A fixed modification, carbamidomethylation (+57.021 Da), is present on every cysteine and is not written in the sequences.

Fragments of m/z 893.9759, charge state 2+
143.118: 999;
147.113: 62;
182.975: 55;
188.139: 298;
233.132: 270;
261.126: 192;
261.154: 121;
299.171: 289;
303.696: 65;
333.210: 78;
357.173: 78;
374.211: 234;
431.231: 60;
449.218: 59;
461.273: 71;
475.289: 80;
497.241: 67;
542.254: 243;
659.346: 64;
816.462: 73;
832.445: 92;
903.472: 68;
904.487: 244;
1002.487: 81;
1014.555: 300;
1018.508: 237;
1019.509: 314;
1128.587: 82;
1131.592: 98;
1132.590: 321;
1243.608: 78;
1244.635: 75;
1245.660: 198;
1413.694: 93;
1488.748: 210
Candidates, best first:
* M(+15.99)ILGLDNPTGGQVTIGGK (confidence 0.99)
Molecular formula: C76H131N21O26S
Intensity explained: 29%
Backbone bonds with an ion: 11 of 17
Species: Amycolatopsis mediterranei
Precursor neutral mass: 1785.937 Da
Residues the ladder does not order: M1-I2, P8-T9, G10-V13
Marked peaks: y1 at 147.113 | y3 at 261.154 | y5 at 475.289 | y9 at 816.462 | y11 at 1014.555 | y12 at 1128.587 | y13 at 1243.608 | b2 at 261.126 | b3 at 374.211 | b4 at 431.231 | b6 at 659.346 | b14 at 1413.694 | a2 at 233.132

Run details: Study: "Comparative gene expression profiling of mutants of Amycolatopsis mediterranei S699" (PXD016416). Biological source: Amycolatopsis mediterranei S699. Recorded for this sample: material: cells. The peptides come from proteins digested with trypsin. Data acquired on Q Exactive.